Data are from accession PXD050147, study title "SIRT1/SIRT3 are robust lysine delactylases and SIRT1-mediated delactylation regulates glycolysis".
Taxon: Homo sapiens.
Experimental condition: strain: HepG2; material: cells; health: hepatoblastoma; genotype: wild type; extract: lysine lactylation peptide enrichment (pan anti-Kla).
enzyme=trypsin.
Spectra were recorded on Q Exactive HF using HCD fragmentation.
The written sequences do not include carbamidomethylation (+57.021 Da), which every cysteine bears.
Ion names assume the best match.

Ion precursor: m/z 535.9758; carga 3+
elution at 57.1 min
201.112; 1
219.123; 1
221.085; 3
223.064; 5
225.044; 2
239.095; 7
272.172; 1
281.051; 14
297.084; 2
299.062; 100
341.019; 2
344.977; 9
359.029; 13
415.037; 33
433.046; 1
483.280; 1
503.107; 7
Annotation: none made
Proposed peptide: unidentified